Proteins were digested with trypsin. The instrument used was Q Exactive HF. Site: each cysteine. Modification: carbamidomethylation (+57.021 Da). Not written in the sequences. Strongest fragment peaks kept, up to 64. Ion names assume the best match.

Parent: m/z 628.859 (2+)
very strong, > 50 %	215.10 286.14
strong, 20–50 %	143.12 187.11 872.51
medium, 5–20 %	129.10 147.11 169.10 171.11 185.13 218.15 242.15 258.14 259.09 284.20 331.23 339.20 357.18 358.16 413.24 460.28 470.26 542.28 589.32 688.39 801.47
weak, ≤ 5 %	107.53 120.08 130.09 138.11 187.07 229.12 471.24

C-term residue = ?
The residue is lysine (K).

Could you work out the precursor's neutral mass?
Multiplying (m/z − 1.00728) by 2 gives a neutral mass of 1255.703 Da.

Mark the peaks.
y1	147.11
y2	218.15
y3	331.23
y4	460.28
y5	589.32
y6	688.39
y7	801.47
y8	872.51
b2	215.10
b3	286.14
y1-18	129.10
y1-17	130.09
a2	187.11
a3	258.14
int. AV-28	143.12
int. AV	171.11
int. AL	185.13
int. DA	187.07
int. VE	229.12
int. AVA	242.15
int. EE	259.09
int. VAL	284.20
int. DAVA	357.18
int. VEE	358.16
int. ALVE	413.24
int. LVEE	471.24

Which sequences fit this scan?
  VDAVALVEELAK	99%